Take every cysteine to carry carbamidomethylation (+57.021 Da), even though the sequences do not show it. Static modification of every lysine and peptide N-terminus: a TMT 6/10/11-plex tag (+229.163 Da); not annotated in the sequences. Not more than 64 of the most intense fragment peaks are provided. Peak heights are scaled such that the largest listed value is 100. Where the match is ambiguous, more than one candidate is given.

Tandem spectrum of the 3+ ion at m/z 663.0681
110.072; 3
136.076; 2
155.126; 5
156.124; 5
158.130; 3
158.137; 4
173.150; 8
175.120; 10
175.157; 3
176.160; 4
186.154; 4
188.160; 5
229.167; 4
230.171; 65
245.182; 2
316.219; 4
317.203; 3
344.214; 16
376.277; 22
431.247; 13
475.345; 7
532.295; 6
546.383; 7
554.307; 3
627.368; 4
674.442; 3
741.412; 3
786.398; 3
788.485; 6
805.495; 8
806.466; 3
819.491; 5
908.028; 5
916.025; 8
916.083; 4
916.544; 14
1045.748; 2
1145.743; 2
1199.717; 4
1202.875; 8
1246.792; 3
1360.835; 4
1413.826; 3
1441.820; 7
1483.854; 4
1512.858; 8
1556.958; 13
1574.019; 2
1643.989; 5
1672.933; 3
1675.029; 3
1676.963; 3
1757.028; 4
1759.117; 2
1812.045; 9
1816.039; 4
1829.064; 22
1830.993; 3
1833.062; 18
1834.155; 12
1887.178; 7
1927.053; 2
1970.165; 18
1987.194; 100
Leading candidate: NSPVNTKNQAVK (99%)
Theoretical neutral mass: 1986.1831 Da
Share of listed intensity explained: 55%
Backbone bonds with an ion: 10 of 11
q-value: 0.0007
Protein match: Actin-related protein 2/3 complex subunit 5-like protein (ARPC5L, Q9BPX5)
Residues: 63-74
Protein's organism: Homo sapiens
Measured neutral mass: 1986.182 Da
Order taken from the database: P3-V4
Matched peaks:
230.171: intact tag
316.219: a1
344.214: b1
376.277: y1
431.247: b2
475.345: y2
546.383: y3
627.368: b4
674.442: y4
741.412: b5
788.485: y5
806.466: b11^2+
1145.743: y6
1199.717: b7
1246.792: y7
1360.835: y8
1413.826: a9
1441.820: b9
1512.858: b10
1556.958: y10
1643.989: y11
1987.194: parent

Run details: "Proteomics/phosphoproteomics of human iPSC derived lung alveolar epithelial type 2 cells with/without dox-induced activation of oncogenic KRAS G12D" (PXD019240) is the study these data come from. Sample organism: Homo sapiens. The sample: strain: iPSC line with NKX2-1 GFP and SFTPC tdTomato reporters; material: iPSC-derived alveolar epithelial type 2 cells; genotype: doxycycline-inducible KRAS G12D in AAVS1; extract: whole proteome; tmt mix: doxycycline vs vehicle. Protein cleavage by trypsin. Analysis was carried out on Q Exactive HF-X. Fragments with a clear isotope pattern were recalculated as singly charged ions.